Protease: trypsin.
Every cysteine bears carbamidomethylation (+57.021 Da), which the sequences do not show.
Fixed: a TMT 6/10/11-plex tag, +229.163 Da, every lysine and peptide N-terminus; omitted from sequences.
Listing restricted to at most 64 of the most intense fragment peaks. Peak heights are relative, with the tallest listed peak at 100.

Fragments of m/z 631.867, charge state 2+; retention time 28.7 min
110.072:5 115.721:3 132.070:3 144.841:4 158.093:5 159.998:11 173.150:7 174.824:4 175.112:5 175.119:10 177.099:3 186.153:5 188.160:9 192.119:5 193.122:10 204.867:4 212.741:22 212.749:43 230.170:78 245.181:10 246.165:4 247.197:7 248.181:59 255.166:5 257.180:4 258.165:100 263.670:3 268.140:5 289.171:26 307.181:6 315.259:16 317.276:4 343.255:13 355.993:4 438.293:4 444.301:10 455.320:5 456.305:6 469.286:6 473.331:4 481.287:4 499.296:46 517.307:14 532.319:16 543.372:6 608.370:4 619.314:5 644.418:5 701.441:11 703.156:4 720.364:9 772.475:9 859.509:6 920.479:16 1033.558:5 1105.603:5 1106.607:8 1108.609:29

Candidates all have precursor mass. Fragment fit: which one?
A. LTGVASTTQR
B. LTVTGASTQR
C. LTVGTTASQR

B
Matched b and y ions by option: 5 for A, 11 for B and 7 for C.

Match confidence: 99%
Identified fragments: {"158.093": "y1-NH3", "175.119": "y1", "230.170": "tag ion", "315.259": "a1", "343.255": "b1", "444.301": "b2", "543.372": "b3", "619.314": "y6", "644.418": "b4", "701.441": "b5", "720.364": "y7", "772.475": "b6", "859.509": "b7", "920.479": "y9"}